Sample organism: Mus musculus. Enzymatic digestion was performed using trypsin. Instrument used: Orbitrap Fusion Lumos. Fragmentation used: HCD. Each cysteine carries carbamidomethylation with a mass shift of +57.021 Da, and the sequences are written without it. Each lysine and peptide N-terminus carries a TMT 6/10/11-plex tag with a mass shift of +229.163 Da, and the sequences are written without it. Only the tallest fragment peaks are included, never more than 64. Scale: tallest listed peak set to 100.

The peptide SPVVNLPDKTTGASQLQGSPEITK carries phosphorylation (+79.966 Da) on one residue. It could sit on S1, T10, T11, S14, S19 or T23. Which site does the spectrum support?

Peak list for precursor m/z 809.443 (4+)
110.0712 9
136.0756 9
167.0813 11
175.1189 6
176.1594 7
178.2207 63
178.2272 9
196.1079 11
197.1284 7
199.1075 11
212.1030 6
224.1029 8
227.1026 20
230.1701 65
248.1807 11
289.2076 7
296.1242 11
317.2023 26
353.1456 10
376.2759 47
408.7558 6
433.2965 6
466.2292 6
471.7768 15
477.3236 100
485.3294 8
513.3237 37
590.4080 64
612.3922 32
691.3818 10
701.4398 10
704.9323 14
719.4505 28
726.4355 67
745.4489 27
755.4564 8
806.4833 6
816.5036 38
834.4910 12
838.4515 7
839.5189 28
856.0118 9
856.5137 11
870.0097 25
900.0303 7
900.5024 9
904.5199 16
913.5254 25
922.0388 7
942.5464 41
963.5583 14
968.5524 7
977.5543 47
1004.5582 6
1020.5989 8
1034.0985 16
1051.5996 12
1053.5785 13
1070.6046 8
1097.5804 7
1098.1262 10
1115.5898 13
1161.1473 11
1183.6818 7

The modification is located at S19, i.e. SPVVNLPDKTTGASQLQGS(ph)PEITK. The observation of y(2) at 477.3236, y(3) at 590.4080 and y(5) at 816.5036 is consistent with S19 and inconsistent with T23. The assignment to S19 agrees with b(14)(2+) at 913.5254, b(15)(2+) at 977.5543 and b(16)(2+) at 1034.0985, while the assignment to S14 does not. b(13)(2+) at 870.0097, b(14)(2+) at 913.5254 and b(15)(2+) at 977.5543: consistent with S19, not with T11.

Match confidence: very high
Peak assignments: 477.3236 = y(2) | 726.4355 = b(5) | 230.1701 = cleaved tag | 590.4080 = y(3) | 376.2759 = y(1) | 977.5543 = b(15)(2+) | 942.5464 = y(7)-98 | 816.5036 = y(5) | 513.3237 = b(3) | 612.3922 = b(4) | 839.5189 = b(6) | 719.4505 = y(4) | 317.2023 = b(1) | 913.5254 = b(14)(2+) | 870.0097 = b(13)(2+) | 227.1026 = PE internal | 904.5199 = b(14)-18(2+) | 1034.0985 = b(16)(2+) | 471.7768 = y(7)-98(2+) | 704.9323 = b(9)(2+) | 1051.5996 = b(8) | 834.4910 = b(12)(2+) | 199.1075 = PE-28 internal | 1161.1473 = b(19)-98(2+) | 701.4398 = y(4)-18 | 1098.1262 = b(17)(2+) | 755.4564 = b(10)(2+) | 485.3294 = a(3) | 1070.6046 = y(8)-98 | 968.5524 = b(15)-18(2+) | 1183.6818 = y(9)-98 | 289.2076 = a(1) | 197.1284 = PV internal | 408.7558 = y(5)(2+)